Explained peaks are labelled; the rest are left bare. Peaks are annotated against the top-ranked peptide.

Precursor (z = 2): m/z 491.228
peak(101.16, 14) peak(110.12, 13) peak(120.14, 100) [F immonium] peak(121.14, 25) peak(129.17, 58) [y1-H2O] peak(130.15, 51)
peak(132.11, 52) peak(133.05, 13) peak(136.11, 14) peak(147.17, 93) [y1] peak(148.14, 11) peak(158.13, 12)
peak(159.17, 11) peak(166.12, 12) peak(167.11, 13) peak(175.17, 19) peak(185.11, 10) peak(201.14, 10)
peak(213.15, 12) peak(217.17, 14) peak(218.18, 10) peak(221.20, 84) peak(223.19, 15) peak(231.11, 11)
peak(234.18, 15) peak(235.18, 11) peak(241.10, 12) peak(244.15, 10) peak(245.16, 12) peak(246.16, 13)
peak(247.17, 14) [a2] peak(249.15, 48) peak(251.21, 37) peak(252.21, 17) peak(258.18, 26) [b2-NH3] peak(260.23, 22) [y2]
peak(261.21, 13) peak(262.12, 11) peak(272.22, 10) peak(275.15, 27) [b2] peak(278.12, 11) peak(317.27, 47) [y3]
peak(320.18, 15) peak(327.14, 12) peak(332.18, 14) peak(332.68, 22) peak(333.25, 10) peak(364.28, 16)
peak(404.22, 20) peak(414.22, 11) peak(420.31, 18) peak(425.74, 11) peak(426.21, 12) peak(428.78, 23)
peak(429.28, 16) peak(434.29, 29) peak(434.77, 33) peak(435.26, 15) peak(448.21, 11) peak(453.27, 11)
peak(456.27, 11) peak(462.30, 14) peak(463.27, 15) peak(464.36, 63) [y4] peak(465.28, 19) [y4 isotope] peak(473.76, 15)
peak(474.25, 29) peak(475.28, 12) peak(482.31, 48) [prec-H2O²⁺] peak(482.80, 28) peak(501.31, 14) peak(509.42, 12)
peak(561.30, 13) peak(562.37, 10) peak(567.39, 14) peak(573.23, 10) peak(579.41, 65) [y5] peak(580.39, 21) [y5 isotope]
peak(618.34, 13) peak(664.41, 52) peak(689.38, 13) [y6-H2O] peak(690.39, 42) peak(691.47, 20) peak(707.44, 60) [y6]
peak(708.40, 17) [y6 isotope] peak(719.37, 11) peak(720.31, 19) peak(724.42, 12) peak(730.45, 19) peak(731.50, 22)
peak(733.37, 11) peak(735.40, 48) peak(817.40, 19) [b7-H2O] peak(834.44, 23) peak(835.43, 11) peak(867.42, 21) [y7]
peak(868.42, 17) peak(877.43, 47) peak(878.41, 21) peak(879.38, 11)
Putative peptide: NC[Carbamidomethyl]QDFGIK
Certainty: 0.99
Modifications: carbamidomethylation on C2
Chemical formula: C41H64N12O14S
Theoretical neutral mass: 980.4386 Da
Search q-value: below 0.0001
Protein: 3-isopropylmalate dehydratase (Nmar_0422, A9A5B9)
Stretches of unproven order: none

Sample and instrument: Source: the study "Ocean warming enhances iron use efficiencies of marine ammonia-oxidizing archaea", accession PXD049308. Species of origin: Nitrosopumilus maritimus SCM1. Sample details: strain: SCM1; material: whole cells; medium: trace metal clean medium with 1 mM ammonia. Digest: trypsin. MS/MS acquired on Orbitrap Fusion. MS2 resolution: low (0.5 m/z tolerance).